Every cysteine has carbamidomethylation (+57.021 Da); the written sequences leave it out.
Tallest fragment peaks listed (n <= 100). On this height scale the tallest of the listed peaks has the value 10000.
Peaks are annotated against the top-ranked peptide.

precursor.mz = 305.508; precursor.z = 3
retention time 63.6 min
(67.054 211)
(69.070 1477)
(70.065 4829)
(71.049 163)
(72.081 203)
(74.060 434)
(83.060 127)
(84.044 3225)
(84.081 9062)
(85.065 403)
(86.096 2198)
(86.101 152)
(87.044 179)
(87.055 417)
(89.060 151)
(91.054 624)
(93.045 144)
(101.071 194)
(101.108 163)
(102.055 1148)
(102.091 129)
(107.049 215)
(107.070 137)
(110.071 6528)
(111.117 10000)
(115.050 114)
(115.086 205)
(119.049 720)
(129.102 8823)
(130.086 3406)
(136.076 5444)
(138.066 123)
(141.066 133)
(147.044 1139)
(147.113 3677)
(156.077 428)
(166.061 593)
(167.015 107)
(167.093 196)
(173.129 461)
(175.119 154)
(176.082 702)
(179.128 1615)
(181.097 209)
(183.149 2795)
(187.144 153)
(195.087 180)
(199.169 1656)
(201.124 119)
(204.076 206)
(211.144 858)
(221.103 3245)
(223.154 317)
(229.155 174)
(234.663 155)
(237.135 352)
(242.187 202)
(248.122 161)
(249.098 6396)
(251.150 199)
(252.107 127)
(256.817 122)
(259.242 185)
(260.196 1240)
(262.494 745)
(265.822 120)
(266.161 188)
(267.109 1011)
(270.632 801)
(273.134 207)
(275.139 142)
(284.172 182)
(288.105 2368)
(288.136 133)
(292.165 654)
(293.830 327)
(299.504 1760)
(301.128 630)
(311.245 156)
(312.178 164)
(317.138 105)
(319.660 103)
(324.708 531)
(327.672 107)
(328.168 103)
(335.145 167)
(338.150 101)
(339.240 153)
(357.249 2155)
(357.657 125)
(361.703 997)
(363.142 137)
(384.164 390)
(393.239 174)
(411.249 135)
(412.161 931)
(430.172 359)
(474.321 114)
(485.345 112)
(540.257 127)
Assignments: 84.081 (Imm-K-NH3); 129.102 (y1-H2O); 110.071 (Imm-H); 249.098 (b2-H2O); 136.076 (Imm-Y); 70.065 (Imm-P); 147.113 (y1); 130.086 (y1-NH3); 84.044 (Imm-E-H2O); 183.149 (internal PI-CO); 86.096 (Imm-L/I); 357.249 (y3); 299.504 (precursor-H2O 3+); 179.128 (y3 2+); 260.196 (y2); 102.055 (a1); 267.109 (b2); 412.161 (b3-H2O); 211.144 (internal PI); 270.632 (b4-H2O 2+); 262.494 (y6 3+); 292.165 (internal YK); 301.128 (internal HY); 324.708 (y5 2+); 74.060 (y1 2+); 430.172 (b3); 273.134 (internal HY-CO); 242.187 (y2-H2O); 393.239 (y6 2+); 101.108 (Imm-K); 234.663 (y4-NH3 2+); 339.240 (y3-H2O); 540.257 (b4-H2O); 485.345 (y4)
Potential peptides: {"EHYKPIK": "99%"}
Modified residues: none; Elemental formula: C43H67N11O11; Intensity explained: 68%; Bond coverage: 6 of 6; Neutral mass: 913.502 Da

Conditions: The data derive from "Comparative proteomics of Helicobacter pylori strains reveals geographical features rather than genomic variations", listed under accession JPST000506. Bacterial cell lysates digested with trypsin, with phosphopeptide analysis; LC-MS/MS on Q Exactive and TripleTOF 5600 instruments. Sample details: organism: Helicobacter pylori. Cleavage enzyme: trypsin.